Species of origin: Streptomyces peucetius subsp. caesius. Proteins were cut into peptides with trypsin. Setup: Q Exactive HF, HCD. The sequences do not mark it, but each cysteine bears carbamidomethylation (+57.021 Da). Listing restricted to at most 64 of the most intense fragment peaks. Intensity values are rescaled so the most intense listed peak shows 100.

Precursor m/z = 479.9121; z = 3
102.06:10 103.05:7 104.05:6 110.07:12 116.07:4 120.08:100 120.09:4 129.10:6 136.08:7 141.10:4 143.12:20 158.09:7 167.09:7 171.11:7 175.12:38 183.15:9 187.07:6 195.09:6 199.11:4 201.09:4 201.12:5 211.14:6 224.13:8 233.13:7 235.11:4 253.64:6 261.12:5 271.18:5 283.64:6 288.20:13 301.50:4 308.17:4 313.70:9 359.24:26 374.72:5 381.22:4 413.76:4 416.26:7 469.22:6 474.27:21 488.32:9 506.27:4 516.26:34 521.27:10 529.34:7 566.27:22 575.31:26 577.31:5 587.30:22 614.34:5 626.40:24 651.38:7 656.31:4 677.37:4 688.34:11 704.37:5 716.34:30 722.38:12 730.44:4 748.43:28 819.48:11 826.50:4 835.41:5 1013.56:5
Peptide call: RLMDAEFTDALR
Confidence in the match: 99%
Runners-up: none
Mods: none
Calculated mass: 1436.7082 Da
Precursor error: +4.4 ppm
Observed mass: 1436.714 Da
Peak identities:
ion	m/z
imm(F)	120.08
y1	175.12
b4	516.26
b6	716.34
y5	575.31
y3	359.24
b5	587.30
y4	474.27
y2	288.20
y6	722.38
a6	688.34
imm(E)	102.06
y1-NH3	158.09
imm(M)	104.05
int(DA)	187.07
y6-H2O	704.37
y2-NH3	271.18
b3(2+)	201.12
int(AE)	201.09
Probable second peptide in the scan: LPTLGHAPYTVLR, 3+, precursor 479.95. Ions: b2 211.14, y4 488.32, y5 651.38, y6 748.43, y7 819.48